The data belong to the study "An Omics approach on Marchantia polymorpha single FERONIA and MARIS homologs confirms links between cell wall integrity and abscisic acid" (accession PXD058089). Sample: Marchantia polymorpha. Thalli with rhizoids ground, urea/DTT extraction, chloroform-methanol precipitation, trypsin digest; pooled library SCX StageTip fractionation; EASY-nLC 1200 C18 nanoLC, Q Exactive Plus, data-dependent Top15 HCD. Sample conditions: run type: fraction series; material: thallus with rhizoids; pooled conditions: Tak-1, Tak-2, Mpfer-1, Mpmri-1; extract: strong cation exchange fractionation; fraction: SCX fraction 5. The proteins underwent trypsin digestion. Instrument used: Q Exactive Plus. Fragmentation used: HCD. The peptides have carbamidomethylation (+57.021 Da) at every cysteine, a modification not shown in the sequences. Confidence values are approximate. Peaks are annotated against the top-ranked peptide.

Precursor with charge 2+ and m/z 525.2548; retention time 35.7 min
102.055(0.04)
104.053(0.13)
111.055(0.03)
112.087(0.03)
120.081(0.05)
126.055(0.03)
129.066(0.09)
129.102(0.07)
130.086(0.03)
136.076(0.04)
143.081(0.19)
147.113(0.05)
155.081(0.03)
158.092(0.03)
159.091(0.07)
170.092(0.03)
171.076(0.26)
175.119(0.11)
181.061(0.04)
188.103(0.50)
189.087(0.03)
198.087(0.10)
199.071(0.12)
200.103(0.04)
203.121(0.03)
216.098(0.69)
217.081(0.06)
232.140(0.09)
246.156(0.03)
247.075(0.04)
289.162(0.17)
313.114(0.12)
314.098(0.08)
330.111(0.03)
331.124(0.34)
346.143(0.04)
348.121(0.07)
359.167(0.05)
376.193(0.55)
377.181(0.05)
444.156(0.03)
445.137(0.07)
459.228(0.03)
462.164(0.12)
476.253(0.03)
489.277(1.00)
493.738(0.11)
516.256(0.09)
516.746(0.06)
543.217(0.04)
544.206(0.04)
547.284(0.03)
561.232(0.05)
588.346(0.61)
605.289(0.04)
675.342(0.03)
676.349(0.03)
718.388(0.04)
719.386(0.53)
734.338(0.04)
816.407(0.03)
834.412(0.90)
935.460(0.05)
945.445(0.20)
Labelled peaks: 175.119: y1 +R | 232.140: y2 +G | 289.162: y3 +G | 376.193: y4 +S | 489.277: y5 +L | 588.346: y6 +V | 719.386: y7 +M | 834.412: y8 +D | 935.460: y9 +T | 216.098: b2 +NT | 331.124: b3 +D | 462.164: b4 +M | 561.232: b5 +V | 158.092: y1-NH3 | 359.167: y4-NH3 | 816.407: y8-H2O | 459.228: y9-H2O²⁺ | 198.087: b2-H2O | 199.071: b2-NH3 | 313.114: b3-H2O | 314.098: b3-NH3 | 444.156: b4-H2O | 445.137: b4-NH3 | 543.217: b5-H2O | 544.206: b5-NH3 | 188.103: a2 | 516.746: prec-NH3²⁺ | 189.087: internal TD-CO | 217.081: internal TD | 247.075: internal DM | 330.111: internal TDM-H2O | 346.143: internal DMV | 348.121: internal TDM | 104.053: immonium M | 112.087: immonium R-NH3
Putative peptide: NTDMVLSGGR - 0.99
Mods: none; Calculated mass: 1048.4971 Da; Share of listed intensity explained: 79%; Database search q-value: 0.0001; Protein match: FAD-binding PCMH-type domain-containing protein (MARPO_0013s0153, A0A2R6XIP6); Residues: 935-944; Protein's organism: Marchantia polymorpha; Order taken from the database: none